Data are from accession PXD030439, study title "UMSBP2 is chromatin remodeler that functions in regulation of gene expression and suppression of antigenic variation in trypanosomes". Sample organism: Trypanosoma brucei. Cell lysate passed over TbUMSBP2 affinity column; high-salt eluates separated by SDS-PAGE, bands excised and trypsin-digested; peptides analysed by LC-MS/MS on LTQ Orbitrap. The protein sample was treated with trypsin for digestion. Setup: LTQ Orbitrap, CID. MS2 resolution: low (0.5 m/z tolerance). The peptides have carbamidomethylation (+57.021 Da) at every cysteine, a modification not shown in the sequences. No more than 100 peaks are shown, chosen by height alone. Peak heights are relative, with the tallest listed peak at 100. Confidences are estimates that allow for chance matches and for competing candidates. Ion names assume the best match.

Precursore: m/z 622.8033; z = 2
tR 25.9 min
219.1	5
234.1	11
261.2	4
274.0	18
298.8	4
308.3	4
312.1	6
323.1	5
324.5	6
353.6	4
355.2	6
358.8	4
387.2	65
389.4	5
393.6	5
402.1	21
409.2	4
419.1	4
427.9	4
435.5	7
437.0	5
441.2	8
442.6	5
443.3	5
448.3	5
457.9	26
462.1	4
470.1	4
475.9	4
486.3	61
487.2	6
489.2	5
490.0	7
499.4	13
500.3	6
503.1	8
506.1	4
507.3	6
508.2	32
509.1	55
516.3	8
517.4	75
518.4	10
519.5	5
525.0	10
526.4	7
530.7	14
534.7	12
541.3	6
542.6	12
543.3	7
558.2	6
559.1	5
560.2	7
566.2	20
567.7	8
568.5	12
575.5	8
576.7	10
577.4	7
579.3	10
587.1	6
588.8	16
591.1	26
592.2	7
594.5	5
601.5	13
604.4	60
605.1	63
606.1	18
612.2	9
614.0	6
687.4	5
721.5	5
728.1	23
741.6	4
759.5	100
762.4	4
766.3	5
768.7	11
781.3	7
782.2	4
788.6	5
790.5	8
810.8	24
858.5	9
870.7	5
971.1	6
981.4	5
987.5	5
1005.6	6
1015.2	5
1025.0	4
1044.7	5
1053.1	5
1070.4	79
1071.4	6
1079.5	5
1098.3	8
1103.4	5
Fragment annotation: y2 +VR (274.0), y3 +Q (402.1), y4 +D (517.4), y6 +EL (759.5), y7 +V (858.5), y8 +M[+15.9949] (1005.6), b3 +[-17.0265]-QQM[+15.9949] (387.2), b4 +V (486.3), b6 +EL (728.1), b9 +DQV (1070.4), y4-H2O (499.4), y8-H2O (987.5), b4 M+1 (487.2), y4 M+1 (518.4), b9 M+1 (1071.4)
Leading candidate: [-17.0265]-QQM[+15.9949]VELDQVR
Conf.: 99%
Intensity explained: 38%
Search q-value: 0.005
Precursor neutral mass: 1243.592 Da